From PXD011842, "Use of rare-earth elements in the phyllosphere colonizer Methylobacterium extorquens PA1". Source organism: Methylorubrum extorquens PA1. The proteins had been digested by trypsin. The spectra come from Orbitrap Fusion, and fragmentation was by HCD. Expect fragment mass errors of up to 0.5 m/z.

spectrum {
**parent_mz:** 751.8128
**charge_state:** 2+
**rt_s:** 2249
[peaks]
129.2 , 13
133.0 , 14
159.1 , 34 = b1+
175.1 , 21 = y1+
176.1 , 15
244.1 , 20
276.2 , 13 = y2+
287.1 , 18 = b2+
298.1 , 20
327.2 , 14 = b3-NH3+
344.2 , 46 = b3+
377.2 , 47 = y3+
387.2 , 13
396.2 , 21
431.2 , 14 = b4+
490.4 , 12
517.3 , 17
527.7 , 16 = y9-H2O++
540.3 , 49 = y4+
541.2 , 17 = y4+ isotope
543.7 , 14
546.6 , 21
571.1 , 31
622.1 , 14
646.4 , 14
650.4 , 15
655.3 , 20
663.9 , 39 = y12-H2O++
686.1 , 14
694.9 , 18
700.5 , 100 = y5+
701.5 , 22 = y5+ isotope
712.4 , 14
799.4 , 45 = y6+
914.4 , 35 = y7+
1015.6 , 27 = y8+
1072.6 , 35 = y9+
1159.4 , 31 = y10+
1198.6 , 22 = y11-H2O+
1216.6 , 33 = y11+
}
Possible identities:
- [Carbamyl]-DQGSGTDVC[Carbamidomethyl]YTTR - 90%
Modifications: carbamylation on the N-terminus and carbamidomethylation on C9; Formula: C58H91N19O26S; Calculated mass: 1501.6103 Da; Mass error: +0.5 ppm; Bonds covered: 12 of 12; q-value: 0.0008; Source protein: Invasion-associated locus B family protein (BK022_24090, A0A1S1P127); Protein's organism: Methylorubrum extorquens